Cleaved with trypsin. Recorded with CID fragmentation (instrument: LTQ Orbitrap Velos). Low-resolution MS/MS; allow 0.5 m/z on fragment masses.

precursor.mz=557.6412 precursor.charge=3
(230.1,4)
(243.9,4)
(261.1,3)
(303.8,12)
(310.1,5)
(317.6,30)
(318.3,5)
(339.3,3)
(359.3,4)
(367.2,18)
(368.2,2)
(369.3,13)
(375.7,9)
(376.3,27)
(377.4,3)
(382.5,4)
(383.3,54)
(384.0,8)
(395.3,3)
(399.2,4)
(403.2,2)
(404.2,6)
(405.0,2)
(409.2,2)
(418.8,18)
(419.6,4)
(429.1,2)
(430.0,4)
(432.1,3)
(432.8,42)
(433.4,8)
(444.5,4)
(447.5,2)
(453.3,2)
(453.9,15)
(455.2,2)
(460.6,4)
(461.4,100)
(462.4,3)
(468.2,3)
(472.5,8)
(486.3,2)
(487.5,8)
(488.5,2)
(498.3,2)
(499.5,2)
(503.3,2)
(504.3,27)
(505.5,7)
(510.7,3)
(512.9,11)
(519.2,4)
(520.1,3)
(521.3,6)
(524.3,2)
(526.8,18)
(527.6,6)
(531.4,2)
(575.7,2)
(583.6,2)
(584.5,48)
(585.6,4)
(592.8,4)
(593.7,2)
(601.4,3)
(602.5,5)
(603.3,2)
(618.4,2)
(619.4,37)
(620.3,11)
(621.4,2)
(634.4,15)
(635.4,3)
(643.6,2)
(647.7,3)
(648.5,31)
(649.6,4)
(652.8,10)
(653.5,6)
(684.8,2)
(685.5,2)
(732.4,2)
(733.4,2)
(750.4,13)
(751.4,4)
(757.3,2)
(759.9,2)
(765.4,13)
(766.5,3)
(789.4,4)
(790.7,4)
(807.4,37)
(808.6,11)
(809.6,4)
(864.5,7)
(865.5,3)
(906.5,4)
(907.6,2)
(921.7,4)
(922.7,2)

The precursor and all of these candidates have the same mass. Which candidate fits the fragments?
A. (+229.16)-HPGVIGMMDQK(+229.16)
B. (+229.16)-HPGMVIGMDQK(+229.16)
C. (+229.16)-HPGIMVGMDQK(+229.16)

C: (+229.16)-HPGIMVGMDQK(+229.16).

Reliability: 99%
Ions assigned: {"b(4) 2+": 317.6, "a(1)": 339.3, "b(1)": 367.2, "b(1) M+1": 368.2, "y(4) 2+": 375.7, "y(1)": 376.3, "y(1) M+1": 377.4, "b(5) 2+": 383.3, "y(5) 2+": 404.2, "b(6) 2+": 432.8, "y(6) 2+": 453.9, "b(7) 2+": 461.4, "y(2)": 504.3, "y(2) M+1": 505.5, "y(7) 2+": 519.2, "b(3)": 521.3, "b(8) 2+": 526.8, "b(9) 2+": 584.5, "y(3)": 619.4, "y(3) M+1": 620.3, "b(4)": 634.4, "b(4) M+1": 635.4, "b(10) 2+": 648.5, "y(10) 2+": 652.8, "y(4)": 750.4, "y(4) M+1": 751.4, "b(5)": 765.4, "b(5) M+1": 766.5, "y(5)": 807.4, "b(6)": 864.5, "b(6) M+1": 865.5, "y(6)": 906.5, "y(6) M+1": 907.6}